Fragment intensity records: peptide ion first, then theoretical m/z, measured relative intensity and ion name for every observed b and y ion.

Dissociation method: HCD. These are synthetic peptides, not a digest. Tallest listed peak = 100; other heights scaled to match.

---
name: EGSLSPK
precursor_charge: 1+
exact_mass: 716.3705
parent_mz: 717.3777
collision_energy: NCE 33
mzs: [147.113,244.166,274.103,331.198,387.187,444.282,474.219,531.314,571.272,588.335]
intensities: [14,100,16,44,3,3,7,3,1,6]
ion: ["y1","y2","b3","y3","b4","y4","b5","y5","b6","y6"]

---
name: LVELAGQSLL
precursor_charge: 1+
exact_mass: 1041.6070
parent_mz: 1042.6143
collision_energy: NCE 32
mzs: [213.160,245.186,332.218,342.202,455.286,460.277,526.324,583.345,711.404,798.436]
intensities: [41,7,4,100,37,4,27,11,11,12]
ion: ["b2","y2","y3","b3","b4","y4","b5","b6","b7","b8"]

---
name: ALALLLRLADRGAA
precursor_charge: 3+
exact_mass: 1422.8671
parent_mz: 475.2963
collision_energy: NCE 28
mzs: [185.128,256.166,369.250,374.215,415.236,471.778,528.320,584.862,620.380,673.363,676.922]
intensities: [28,8,2,3,1,7,15,24,100,2,4]
ion: ["b2","b3","b4","y4","y8(2+)","y9(2+)","y10(2+)","y11(2+)","y12(2+)","y7","y13(2+)"]

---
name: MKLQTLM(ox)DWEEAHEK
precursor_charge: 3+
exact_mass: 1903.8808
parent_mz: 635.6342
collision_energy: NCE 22
mzs: [260.143,464.712,484.251,522.225,595.743,613.294,702.809,742.337,766.838,815.374,823.380,887.427,928.416,977.479,1043.443]
intensities: [40,40,40,20,20,60,40,80,20,20,100,20,20,40,40]
ion: ["b2","y7(2+)","y4","y8(2+)","y9(2+)","y5","y11(2+)","y6","y12(2+)","b13(2+)","y13(2+)","y14(2+)","y7","b8","y8"]

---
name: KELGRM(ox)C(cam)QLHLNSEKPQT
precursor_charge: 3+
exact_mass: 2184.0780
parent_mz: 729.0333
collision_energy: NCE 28
mzs: [120.066,248.124,258.145,345.177,473.272,527.270,566.784,635.313,689.346,691.855,748.877,792.393,803.389,856.914,916.473,920.961,964.477,1028.999,1053.532,1132.560]
intensities: [10,5,5,100,5,24,14,55,33,45,22,12,29,38,24,81,12,5,10,10]
ion: ["y1","y2","b2","y3","y4","y9(2+)","b9(2+)","b10(2+)","y6","b11(2+)","b12(2+)","b13(2+)","y7","b14(2+)","y8","b15(2+)","y16(2+)","y17(2+)","y9","b9"]

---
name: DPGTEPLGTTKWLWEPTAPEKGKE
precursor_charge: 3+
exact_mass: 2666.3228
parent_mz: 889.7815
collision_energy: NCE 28
mzs: [148.060,213.087,270.108,276.155,333.177,371.156,461.272,478.756,500.199,543.277,597.251,636.317,642.317,687.367,698.859,710.336,758.404,767.357,785.899,791.899,856.420,859.452,868.405,900.470,956.505,979.505,1084.573,1097.547,1199.618,1271.627,1384.711]
intensities: [2,24,26,5,13,41,14,43,77,5,2,6,8,57,10,12,14,2,4,7,11,9,7,4,100,11,66,3,4,12,3]
ion: ["y1","b2","b3","y2","y3","b4","y4","y9(2+)","b5","y10(2+)","b6","y11(2+)","b12(2+)","y6","b13(2+)","b7","y7","b8","y13(2+)","b14(2+)","b15(2+)","y8","b9","y15(2+)","y9","y17(2+)","y19(2+)","b11","y21(2+)","y11","y12"]

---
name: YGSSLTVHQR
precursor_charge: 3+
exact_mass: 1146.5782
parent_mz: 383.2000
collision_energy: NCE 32
mzs: [175.119,220.622,221.092,270.156,303.178,320.680,377.222,420.738,423.211,440.236,464.254,492.765,539.305,640.353,753.437,840.469]
intensities: [36,17,11,8,24,8,11,6,8,62,6,4,47,100,19,10]
ion: ["y1","y3(2+)","b2","y4(2+)","y2","y5(2+)","y6(2+)","y7(2+)","b8(2+)","y3","y8(2+)","y9(2+)","y4","y5","y6","y7"]

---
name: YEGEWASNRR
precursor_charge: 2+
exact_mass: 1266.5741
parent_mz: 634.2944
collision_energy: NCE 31
mzs: [175.119,293.113,350.135,395.209,459.731,479.177,488.241,532.295,552.763,603.332,665.257,736.294,789.411,975.476,1093.470,1104.518]
intensities: [25,29,11,43,3,11,100,4,10,7,2,2,6,6,10,2]
ion: ["y1","b2","b3","y6(2+)","y7(2+)","b4","y8(2+)","y4","y9(2+)","y5","b5","b6","y6","y8","b9","y9"]